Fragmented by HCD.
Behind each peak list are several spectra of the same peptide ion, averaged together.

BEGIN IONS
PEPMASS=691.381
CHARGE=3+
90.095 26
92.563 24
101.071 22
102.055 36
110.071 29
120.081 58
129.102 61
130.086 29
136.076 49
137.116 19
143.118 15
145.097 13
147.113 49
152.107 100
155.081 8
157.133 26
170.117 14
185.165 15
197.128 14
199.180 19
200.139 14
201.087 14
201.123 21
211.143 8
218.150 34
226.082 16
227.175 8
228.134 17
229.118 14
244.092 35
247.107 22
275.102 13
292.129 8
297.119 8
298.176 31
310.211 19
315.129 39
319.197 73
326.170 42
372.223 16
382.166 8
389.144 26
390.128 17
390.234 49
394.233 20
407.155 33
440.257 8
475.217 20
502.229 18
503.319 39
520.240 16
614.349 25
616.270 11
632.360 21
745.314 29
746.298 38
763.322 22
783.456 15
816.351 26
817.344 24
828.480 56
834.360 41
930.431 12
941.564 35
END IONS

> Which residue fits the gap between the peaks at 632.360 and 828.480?
They sit 196.120 apart, and that matches lysine (K) with crotonylation (residue mass 196.121).

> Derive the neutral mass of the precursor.
2071.121 Da; that is (m/z − 1.00728) times 3.

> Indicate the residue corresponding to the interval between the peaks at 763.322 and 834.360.
Gap of 71.038 observed, consistent with residue mass 71.037 for alanine (A).

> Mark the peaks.
mz,ion
147.113,y1+ +K
218.150,y2+ +A
319.197,y3+ +T
390.234,y4+ +A
503.319,y5+ +L
632.360,y6+ +E
828.480,y7+ +K[Crotonyl]
941.564,y8+ +L
292.129,b2+ +QY
407.155,b3+ +D
520.240,b4+ +I
763.322,b6+ +NE
834.360,b7+ +A
129.102,y1-H2O+
130.086,y1-NH3+
200.139,y2-H2O+
201.123,y2-NH3+
372.223,y4-H2O+
614.349,y6-H2O+
275.102,b2-NH3+
389.144,b3-H2O+
390.128,b3-NH3+
502.229,b4-H2O+
616.270,b5-H2O+
745.314,b6-H2O+
746.298,b6-NH3+
816.351,b7-H2O+
101.071,a1+
199.180,internal LL-CO
201.087,internal EA
226.082,internal NE-H2O
227.175,internal LL
228.134,internal IN
229.118,internal DI
244.092,internal NE
297.119,internal NEA-H2O
298.176,internal K[Crotonyl]E-CO
310.211,internal LK[Crotonyl]
315.129,internal NEA
326.170,internal K[Crotonyl]E
102.055,imm. E
136.076,imm. Y
817.344,b7-H2O+ iso1

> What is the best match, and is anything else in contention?
QYDINEAIALLK[Crotonyl]ELATAK (very strong, 99%)

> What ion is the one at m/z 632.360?
At m/z 632.360 the ion is y6+, which denotes the last 6 residues (ELATAK), charge 1+.

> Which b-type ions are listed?
b2, b3, b4, b6 and b7.